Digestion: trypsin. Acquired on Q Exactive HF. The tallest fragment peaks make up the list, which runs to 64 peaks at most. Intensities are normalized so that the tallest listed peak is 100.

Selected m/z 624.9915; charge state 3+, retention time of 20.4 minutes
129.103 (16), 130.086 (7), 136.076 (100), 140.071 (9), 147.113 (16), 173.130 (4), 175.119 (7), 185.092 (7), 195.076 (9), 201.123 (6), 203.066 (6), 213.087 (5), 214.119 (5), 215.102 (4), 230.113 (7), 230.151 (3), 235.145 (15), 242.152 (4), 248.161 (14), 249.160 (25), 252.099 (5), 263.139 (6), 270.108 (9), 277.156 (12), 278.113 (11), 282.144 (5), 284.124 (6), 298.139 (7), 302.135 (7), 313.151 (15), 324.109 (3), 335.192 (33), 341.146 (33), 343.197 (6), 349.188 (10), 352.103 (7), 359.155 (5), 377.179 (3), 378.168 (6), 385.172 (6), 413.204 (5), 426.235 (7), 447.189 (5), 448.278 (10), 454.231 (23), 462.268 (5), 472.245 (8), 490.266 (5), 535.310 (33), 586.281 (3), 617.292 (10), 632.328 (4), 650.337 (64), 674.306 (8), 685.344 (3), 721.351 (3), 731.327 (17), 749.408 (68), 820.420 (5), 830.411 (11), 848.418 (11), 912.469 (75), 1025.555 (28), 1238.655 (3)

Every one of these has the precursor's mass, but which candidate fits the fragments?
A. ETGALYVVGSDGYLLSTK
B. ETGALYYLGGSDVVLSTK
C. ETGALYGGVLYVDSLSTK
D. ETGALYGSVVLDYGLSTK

C; ETGALYGGVLYVDSLSTK. In terms of matched b and y ions, the counts are 7 for A, 7 for B, 13 for C and 7 for D.

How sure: very strong, 99%
Explained peaks: y1 +K 147.113 | y2 +T 248.161 | y3 +S 335.192 | y4 +L 448.278 | y5 +S 535.310 | y6 +D 650.337 | y7 +V 749.408 | y8 +Y 912.469 | y9 +L 1025.555 | y12 +GGV 1238.655 | b4 359.155 | b5 +L 472.245 | b9 848.418 | y1-H2O 129.103 | y1-NH3 130.086 | y2-H2O 230.151 | y6-H2O 632.328 | b2-H2O 213.087 | b3-H2O 270.108 | b4-H2O 341.146 | b5-H2O 454.231 | b6-H2O 617.292 | b9-H2O 830.411 | a9 820.420 | int SL-CO 173.130 | int SL 201.123 | int DS 203.066 | int GGV 214.119 | int VD 215.102 | int TGA 230.113 | int YV-CO 235.145 | int GAL 242.152 | int LY-CO 249.160 | int YV 263.139 | int LY 277.156 | int YGG 278.113 | int VDS-H2O 284.124 | int VDS 302.135 | int TGAL 343.197 | int YVD 378.168 | Imm-Y 136.076